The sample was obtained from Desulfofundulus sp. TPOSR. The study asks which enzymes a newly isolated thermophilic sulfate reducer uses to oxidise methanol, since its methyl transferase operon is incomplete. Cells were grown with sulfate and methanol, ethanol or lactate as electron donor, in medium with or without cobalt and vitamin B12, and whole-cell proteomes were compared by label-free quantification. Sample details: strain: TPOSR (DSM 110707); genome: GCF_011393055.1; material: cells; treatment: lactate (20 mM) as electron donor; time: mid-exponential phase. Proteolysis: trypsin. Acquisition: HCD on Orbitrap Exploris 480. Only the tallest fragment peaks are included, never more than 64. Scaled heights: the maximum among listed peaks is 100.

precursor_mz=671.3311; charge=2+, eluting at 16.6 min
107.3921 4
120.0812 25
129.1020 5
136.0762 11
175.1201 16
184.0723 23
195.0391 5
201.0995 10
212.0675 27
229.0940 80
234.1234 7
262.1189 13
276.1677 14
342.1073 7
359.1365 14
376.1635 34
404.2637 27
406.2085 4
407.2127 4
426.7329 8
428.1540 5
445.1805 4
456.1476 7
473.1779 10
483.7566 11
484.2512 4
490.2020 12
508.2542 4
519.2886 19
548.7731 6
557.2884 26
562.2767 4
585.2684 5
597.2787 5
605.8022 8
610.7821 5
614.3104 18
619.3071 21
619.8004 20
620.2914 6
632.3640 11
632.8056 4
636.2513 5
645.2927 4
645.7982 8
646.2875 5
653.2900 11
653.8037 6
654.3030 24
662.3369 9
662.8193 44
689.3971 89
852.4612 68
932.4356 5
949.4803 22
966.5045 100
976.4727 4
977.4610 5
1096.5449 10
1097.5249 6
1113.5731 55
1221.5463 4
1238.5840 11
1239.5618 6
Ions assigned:
immonium F: 120.0812
immonium Y: 136.0762
y1: 175.1201
a2: 201.0995
b2-NH3: 212.0675
b2: 229.0940
int(NF-CO): 234.1234
int(NF): 262.1189
y2: 276.1677
b3-NH3: 359.1365
b3: 376.1635
y3: 404.2637
y7++: 426.7329
b4-NH3: 473.1779
y8++: 483.7566
b4: 490.2020
y4: 519.2886
y9-NH3++: 548.7731
y9++: 557.2884
y10-NH3++: 605.8022
y10++: 614.3104
parent-NH3++: 662.8193
y6: 689.3971
y7: 852.4612
y8-NH3: 949.4803
y8: 966.5045
y9-NH3: 1096.5449
y9: 1113.5731
Putative peptide: NNFNYGLDKTR - 99%
Modifications: none; Chemical formula: C58H88N18O19; Cleavages seen: 9 of 10; Observed mass: 1340.648 Da